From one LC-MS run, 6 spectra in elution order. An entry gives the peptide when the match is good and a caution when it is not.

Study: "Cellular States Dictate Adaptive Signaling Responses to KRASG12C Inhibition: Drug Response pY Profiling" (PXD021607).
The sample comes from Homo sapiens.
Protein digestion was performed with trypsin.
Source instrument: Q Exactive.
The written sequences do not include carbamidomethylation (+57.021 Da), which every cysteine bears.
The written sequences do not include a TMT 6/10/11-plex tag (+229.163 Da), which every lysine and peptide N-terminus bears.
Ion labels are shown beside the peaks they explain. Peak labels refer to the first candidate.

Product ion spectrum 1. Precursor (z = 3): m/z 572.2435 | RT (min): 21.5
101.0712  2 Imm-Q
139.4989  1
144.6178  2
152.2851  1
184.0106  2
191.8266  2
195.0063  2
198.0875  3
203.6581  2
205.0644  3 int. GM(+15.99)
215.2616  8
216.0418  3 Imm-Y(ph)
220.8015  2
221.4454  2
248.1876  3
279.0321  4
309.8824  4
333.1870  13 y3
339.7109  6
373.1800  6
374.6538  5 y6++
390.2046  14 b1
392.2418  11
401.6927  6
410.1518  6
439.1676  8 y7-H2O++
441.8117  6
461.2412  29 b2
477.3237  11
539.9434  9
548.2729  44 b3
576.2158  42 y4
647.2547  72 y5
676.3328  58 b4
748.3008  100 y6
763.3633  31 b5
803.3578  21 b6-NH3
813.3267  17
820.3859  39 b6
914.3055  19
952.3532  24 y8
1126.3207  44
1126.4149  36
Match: CASQSGM(+15.99)TAY(+79.97)GTR, probability 99%

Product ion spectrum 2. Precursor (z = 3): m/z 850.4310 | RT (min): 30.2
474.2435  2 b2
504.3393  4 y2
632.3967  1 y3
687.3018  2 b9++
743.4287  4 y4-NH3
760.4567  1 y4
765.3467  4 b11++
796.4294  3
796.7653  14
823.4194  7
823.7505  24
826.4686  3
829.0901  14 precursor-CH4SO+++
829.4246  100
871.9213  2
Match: EDSARVY(+79.97)ENVGLM(+15.99)QQQK, probability 85%

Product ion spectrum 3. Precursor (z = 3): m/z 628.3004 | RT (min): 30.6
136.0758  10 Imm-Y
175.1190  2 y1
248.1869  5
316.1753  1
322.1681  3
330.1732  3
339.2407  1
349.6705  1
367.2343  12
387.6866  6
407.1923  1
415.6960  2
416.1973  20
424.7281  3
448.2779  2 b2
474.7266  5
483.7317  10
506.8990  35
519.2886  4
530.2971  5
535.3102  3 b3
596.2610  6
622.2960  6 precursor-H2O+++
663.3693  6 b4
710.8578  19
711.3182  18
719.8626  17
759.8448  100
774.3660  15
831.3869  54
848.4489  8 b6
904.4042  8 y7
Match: FASQQGMTAY(+79.97)GTRR, probability 75%; else FASQQGMTAYGT(+79.97)RR, probability 10%

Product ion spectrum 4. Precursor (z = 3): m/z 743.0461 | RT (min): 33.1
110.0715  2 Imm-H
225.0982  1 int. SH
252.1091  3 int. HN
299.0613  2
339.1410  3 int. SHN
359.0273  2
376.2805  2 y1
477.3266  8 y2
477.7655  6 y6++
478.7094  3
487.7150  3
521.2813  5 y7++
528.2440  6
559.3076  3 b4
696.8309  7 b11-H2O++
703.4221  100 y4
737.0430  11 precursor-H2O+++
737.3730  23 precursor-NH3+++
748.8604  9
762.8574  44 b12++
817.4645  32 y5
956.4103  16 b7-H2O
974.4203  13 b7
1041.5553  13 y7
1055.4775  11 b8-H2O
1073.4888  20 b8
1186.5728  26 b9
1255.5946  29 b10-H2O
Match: ASGNY(+79.97)ATVISHNPETK, probability 99%

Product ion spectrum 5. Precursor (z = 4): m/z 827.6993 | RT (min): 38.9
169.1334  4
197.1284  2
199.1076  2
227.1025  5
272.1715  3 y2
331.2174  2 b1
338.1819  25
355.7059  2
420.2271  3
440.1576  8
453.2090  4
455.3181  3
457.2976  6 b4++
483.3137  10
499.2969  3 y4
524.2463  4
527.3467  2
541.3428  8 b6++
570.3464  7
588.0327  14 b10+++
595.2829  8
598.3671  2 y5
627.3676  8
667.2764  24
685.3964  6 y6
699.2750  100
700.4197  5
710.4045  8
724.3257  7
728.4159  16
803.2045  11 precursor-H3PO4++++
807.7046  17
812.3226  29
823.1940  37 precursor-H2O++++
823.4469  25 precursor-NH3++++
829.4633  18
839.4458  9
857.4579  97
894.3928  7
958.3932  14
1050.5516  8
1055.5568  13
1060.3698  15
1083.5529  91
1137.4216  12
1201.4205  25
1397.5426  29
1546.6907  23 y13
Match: TPKQPAPKPEPSFSEY(+79.97)ASVQVPR, probability 90%

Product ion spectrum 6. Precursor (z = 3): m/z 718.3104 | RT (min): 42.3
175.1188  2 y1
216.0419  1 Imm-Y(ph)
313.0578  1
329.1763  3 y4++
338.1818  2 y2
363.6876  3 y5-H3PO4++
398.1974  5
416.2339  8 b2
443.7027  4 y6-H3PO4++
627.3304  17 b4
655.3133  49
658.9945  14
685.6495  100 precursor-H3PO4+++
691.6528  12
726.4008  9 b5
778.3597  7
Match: GEPNVSY(+79.97)ICS(+79.97)RYYR, probability 70%; else GEPNVS(+79.97)YICS(+79.97)RYYR, probability 15%; else GEPNVSY(+79.97)ICSRY(+79.97)YR, probability 5%